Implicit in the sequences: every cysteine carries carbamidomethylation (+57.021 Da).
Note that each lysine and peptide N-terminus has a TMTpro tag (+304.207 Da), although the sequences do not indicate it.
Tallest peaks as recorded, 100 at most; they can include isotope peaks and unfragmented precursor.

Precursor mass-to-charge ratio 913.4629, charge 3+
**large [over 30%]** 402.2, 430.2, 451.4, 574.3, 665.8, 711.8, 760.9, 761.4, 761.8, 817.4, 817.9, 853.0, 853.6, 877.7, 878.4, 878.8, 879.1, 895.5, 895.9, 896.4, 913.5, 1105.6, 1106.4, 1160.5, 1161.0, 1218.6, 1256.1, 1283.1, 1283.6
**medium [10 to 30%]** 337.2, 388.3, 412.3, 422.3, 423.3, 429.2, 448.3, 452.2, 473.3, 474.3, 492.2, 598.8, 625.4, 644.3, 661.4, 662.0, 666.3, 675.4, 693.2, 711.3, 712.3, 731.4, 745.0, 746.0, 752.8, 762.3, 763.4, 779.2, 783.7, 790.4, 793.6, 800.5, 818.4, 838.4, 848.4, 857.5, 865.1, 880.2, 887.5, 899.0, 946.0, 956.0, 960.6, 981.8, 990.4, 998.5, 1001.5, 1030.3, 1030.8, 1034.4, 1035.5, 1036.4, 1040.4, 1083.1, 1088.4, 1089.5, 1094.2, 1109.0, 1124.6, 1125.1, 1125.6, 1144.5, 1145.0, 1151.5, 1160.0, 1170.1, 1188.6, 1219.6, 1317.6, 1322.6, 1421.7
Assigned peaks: 402.2 [y3] | 473.3 [y4] | 574.3 [y5] | 644.3 [y6-17] | 661.4 [y6] | 711.8 [b11(2+)] | 731.4 [b4] | 761.4 [b12(2+)] | 790.4 [y7] | 800.5 [b5-18] | 817.4 [y15(2+) or b13(2+)] | 853.0 [b14(2+)] | 990.4 [b7] | 1034.4 [y9] | 1083.1 [b18(2+)] | 1105.6 [y10 or b8] | 1125.6 [y21(2+)] | 1218.6 [y11] | 1219.6 [y11+i] | 1283.1 [b22(2+)] | 1317.6 [y12] | 1322.6 [b10] | 1421.7 [b11]
Likeliest peptide: ALELSTADGCVVIADEESTANLR
Chance of being right: 0.90
Mods: only the fixed ones
Calculated monoisotopic mass: 2737.3765 Da
Bond coverage: 13 of 22
Protein: TldE/PmbA family protein, Actinobacterial subgroup (KY5_1722, A0A291Q4N7)
Location: 15-37
Organism: Streptomyces formicae
Order not fixed by the main ion series: A1-L2, E3-L4, S5-A7, D8-C10, I13-A14, D15-E16, N21-L22

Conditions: Organism(s): Streptomyces formicae. Peptides were generated by digestion with trypsin. The instrument was Orbitrap Eclipse, and the fragmentation method was CID. MS2 resolution: low (0.5 m/z tolerance).